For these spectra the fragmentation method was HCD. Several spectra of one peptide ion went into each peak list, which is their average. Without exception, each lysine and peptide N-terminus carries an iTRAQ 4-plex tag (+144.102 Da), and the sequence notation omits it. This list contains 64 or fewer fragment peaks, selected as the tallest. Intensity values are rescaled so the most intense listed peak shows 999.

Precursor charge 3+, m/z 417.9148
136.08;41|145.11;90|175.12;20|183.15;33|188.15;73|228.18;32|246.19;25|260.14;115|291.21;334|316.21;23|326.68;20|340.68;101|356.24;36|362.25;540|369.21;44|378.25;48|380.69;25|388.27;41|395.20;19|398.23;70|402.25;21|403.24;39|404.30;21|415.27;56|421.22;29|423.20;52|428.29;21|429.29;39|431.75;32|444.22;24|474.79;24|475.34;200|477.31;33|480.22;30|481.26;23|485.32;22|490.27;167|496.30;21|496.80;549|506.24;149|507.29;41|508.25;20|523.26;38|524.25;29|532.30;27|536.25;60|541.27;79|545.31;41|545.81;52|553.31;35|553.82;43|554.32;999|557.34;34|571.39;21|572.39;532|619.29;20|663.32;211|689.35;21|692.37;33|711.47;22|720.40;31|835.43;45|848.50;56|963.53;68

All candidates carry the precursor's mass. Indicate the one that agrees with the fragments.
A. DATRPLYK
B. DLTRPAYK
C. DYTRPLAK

Candidate C.

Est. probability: 99%
Fragment annotation:
496.80: y7^2+
362.25: y2
572.39: y4
291.21: y1
663.32: b4-NH3
475.34: y3
506.24: b3-H2O
260.14: b1
340.68: b4^2+
145.11: intact tag
415.27: y6^2+
423.20: b2
136.08: Y immonium
356.24: y5-NH3^2+
524.25: b3
421.22: int YTR
380.69: b5-NH3^2+
481.26: b7^2+
711.47: y5-NH3
395.20: a2